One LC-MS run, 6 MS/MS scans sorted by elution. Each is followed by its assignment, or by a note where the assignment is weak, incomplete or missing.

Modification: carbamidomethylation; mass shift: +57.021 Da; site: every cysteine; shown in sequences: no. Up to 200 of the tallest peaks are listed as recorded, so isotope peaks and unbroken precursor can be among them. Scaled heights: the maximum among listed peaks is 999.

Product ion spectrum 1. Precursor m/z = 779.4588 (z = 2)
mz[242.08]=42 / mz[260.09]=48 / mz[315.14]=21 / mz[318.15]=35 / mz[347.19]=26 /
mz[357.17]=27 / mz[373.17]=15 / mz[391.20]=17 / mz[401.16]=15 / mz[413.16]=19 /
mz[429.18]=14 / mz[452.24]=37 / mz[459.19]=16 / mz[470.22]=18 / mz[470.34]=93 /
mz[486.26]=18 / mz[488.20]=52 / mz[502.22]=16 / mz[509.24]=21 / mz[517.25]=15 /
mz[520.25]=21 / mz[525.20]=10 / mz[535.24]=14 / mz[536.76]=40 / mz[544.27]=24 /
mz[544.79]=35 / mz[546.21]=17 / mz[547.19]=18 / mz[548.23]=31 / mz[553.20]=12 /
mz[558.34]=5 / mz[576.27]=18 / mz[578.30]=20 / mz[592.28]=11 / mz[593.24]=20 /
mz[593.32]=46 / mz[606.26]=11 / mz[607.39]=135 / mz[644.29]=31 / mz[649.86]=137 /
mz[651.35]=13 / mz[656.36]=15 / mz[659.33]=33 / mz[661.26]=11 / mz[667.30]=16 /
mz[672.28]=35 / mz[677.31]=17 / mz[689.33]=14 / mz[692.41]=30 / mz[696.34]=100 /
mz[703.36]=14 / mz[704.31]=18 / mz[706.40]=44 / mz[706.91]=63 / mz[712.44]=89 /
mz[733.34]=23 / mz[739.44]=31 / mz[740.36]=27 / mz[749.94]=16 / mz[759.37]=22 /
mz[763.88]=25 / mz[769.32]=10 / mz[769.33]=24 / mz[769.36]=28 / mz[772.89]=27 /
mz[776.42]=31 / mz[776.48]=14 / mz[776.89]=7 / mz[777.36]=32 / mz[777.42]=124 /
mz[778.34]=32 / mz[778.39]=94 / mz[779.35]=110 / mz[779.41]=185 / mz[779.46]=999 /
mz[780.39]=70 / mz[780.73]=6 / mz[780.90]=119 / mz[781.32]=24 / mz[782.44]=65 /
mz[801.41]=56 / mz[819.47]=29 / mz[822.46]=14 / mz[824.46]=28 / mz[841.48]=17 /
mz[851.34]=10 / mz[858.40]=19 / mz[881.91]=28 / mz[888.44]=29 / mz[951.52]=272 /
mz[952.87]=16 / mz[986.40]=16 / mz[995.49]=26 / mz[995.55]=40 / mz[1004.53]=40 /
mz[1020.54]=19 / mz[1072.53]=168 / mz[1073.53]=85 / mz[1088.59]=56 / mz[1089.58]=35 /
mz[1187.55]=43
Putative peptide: RILEINPDHPIIK
Posterior probability: 98%
Modified residues: none
Theoretical neutral mass: 1556.9039 Da
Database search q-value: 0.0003
Measured neutral mass: 1556.903 Da
Stretches of unproven order: R1-N6, P7-D8
Peak annotations:
470.34,y4
544.79,b9++
593.32,b10++
607.39,y5
649.86,b11++
692.41,y12-H2O++
706.40,b12++
706.91,b12++ M+1
739.44,b6
779.46,precursor++
819.47,y7
951.52,b8
1088.59,b9
Probable co-eluting peptide: DGSLDPSSGSIGNEPK/2 at m/z 780.36, with b3 260.09, b4 373.17, b5 488.20, y5 544.27, b7 672.28, y9 888.44, y11 1072.53, y12 1187.55

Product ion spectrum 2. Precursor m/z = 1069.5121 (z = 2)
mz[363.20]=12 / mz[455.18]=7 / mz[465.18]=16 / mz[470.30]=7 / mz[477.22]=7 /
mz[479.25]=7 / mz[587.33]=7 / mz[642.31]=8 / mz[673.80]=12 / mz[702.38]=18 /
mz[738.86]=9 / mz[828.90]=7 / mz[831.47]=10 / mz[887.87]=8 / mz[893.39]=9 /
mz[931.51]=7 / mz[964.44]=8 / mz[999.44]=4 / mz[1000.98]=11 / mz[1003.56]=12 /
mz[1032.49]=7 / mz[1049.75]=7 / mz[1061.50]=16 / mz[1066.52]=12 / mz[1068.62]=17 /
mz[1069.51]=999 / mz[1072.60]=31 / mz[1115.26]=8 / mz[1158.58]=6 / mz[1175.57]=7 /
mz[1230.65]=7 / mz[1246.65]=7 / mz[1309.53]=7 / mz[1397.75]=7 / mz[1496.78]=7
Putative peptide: YWDWELANETKPLWMR
Posterior probability: 90%
Modified residues: none
Theoretical neutral mass: 2137.0091 Da
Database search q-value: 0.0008
Measured neutral mass: 2137.010 Da
Stretches of unproven order: Y1-D3, W4-L6, A7-E9, T10-K11, P12-R16
Peak annotations:
465.18,b3
702.38,y5
828.90,y13-NH3++
893.39,b6
931.51,y7
1069.51,precursor++

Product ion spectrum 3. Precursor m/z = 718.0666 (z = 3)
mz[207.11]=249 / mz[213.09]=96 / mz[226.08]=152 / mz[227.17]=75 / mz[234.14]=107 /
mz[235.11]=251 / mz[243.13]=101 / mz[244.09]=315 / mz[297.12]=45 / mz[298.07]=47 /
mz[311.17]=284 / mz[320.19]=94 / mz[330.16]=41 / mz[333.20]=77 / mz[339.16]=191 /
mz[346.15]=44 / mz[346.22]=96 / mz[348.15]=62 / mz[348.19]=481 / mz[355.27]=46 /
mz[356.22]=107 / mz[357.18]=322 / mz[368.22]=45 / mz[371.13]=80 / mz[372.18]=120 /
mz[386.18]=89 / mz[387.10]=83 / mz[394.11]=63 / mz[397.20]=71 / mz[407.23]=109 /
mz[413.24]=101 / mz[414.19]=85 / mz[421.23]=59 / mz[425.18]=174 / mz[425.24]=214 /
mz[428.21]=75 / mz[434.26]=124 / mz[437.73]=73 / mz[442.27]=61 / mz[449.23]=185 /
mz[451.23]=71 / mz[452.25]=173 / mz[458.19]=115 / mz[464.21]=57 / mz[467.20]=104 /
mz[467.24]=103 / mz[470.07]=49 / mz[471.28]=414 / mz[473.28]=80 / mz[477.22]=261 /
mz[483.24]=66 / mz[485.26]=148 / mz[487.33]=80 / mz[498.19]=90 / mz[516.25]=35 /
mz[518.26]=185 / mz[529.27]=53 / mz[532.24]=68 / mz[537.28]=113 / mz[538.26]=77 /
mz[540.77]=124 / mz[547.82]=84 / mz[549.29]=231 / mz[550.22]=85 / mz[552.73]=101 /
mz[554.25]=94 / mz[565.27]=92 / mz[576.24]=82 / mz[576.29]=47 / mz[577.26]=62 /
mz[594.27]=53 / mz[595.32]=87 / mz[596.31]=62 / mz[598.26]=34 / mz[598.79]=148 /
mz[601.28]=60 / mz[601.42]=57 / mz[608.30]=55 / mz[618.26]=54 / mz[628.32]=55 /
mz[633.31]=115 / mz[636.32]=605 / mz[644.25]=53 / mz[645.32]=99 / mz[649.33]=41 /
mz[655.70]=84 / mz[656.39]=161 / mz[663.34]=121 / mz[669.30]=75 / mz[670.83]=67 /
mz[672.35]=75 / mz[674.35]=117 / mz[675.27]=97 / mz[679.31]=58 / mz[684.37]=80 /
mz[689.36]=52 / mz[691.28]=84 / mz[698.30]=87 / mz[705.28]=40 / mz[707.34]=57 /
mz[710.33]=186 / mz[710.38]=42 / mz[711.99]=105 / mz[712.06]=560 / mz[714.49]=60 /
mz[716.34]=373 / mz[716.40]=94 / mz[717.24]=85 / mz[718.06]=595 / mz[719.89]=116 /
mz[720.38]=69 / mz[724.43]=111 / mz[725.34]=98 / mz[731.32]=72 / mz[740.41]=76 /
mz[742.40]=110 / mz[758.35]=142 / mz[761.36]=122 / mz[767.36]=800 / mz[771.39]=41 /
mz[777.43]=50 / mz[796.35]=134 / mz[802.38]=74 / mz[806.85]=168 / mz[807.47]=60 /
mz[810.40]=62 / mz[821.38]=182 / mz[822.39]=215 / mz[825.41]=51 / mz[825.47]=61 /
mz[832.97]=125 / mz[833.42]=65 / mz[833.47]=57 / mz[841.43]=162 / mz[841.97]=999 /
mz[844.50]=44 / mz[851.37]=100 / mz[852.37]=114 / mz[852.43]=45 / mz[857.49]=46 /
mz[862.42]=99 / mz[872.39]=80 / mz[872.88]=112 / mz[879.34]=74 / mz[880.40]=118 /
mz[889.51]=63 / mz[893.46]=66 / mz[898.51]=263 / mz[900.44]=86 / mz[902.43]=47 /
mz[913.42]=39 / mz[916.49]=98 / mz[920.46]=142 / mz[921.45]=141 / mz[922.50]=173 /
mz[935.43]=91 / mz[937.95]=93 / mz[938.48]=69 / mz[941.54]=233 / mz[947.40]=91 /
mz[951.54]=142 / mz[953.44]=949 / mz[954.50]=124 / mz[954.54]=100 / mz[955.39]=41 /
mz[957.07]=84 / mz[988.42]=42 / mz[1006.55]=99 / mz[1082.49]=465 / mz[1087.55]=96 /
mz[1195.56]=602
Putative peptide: ENLIEELLKEPDELAIKR
Posterior probability: 90%
Modified residues: none
Theoretical neutral mass: 2151.1787 Da
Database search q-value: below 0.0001
Measured neutral mass: 2151.178 Da
Stretches of unproven order: E1-N2, E5-L7, K9-E10, D12-L14, A15-R18
Peak annotations:
226.08,b2-H2O
244.09,b2
339.16,b3-H2O
356.22,int(LIE)
357.18,b3
452.25,b4-H2O
471.28,y8++
485.26,int(LIEE)
487.33,y4
656.39,y11++
710.33,b6-H2O
712.06,precursor-H2O+++
718.06,precursor+++
832.97,y14-H2O++
833.42,b14++
833.47,y14-H2O++ M+1
841.43,b7
841.97,y14++
844.50,y7
889.51,y15-H2O++
898.51,y15++
916.49,b16-H2O++
941.54,y8
954.50,b8

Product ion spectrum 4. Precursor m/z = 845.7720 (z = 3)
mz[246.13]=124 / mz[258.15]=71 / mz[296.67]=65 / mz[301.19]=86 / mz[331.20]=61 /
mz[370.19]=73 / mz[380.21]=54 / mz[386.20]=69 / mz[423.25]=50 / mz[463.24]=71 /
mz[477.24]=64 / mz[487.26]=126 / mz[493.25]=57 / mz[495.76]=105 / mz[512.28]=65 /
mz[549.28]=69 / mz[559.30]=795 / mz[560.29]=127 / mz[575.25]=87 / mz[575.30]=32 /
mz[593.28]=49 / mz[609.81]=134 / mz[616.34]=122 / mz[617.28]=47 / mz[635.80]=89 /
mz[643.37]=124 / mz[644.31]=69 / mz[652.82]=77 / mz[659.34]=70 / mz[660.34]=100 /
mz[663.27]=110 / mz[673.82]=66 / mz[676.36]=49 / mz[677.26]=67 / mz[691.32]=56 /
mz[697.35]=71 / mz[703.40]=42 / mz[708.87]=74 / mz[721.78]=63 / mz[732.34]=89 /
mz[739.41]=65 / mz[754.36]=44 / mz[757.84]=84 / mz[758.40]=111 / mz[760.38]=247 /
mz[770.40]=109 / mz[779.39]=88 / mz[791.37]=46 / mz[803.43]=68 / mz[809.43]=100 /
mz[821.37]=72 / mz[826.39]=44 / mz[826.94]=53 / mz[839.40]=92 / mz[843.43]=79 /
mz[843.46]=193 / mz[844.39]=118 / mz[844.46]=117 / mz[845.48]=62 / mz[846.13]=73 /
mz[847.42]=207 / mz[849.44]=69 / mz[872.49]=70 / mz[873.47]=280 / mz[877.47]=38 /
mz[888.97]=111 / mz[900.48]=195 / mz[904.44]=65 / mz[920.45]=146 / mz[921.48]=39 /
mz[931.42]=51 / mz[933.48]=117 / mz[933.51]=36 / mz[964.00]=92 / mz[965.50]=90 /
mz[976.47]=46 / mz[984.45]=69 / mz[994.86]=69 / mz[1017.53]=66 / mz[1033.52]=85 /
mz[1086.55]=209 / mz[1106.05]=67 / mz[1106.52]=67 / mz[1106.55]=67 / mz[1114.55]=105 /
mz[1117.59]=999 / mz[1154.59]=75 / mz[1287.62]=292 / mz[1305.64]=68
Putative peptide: IELSSLTQTNMSLPFITATADGPK
Posterior probability: 90%
Modified residues: none
Theoretical neutral mass: 2534.2938 Da
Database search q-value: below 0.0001
Measured neutral mass: 2534.294 Da
Stretches of unproven order: I1-L6, T7-Q8, T9-S12, P14-F15, A18-T19, A20-D21, G22-K24
Peak annotations:
301.19,y3
487.26,y5
512.28,b5-H2O
559.30,y11++
643.37,b6
659.34,y7
760.38,y8
872.49,b8
873.47,y9
1117.59,y11
1287.62,b12-H2O
1305.64,b12

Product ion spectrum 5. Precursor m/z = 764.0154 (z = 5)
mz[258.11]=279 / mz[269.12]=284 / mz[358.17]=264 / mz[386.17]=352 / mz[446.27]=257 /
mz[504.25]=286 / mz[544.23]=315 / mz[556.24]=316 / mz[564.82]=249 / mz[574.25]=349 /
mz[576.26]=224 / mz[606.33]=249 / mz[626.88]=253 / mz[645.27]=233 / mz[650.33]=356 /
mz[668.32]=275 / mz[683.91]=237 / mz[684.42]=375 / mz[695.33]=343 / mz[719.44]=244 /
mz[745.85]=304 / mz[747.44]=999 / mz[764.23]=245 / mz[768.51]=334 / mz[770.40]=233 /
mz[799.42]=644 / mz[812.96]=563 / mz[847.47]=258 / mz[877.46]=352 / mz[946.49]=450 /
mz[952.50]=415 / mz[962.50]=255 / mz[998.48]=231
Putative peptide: QSDEIILFIDEVHTLIGAGAAEGAIDAANILKPALAR
Posterior probability: 60%
Measured neutral mass: 3815.041 Da
Peak annotations:
258.11,int(AEG)
626.88,y12++
668.32,b6-H2O
747.44,y15++
768.51,y7
799.42,b7
847.47,y17++
877.46,b15++
946.49,b8
962.50,b17++

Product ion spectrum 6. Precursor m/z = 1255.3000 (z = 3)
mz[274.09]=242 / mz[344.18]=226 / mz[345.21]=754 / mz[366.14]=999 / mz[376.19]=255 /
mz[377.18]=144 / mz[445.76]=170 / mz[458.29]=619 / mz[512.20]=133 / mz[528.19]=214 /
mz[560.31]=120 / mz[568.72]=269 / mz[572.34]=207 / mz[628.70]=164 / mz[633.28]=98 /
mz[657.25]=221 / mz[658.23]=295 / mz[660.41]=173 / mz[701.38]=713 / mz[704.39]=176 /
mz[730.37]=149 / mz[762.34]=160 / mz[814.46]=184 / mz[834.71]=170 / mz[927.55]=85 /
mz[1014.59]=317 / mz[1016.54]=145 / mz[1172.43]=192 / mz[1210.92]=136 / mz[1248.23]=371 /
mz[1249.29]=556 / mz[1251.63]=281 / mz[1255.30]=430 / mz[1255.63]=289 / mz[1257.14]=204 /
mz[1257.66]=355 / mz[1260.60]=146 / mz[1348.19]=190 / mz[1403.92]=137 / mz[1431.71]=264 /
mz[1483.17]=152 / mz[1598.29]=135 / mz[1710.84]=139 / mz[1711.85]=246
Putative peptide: LGEVEYLVLDEADQMLAVGFEEAVESILENLPTK
Posterior probability: 60%
Measured neutral mass: 3762.878 Da
Peak annotations:
345.21,y3
458.29,y4
572.34,y5
701.38,y6
814.46,y7
927.55,y8
1014.59,y9
1249.29,precursor-H2O+++
1255.30,precursor+++
1255.63,precursor+++ M+1

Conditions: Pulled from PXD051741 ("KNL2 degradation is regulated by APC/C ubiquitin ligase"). Species of origin: Arabidopsis thaliana. Sample details: extract: IgG bead affinity purification, in-gel tryptic digest. Proteolysis was carried out with trypsin. The experiment used maXis as its mass spectrometer.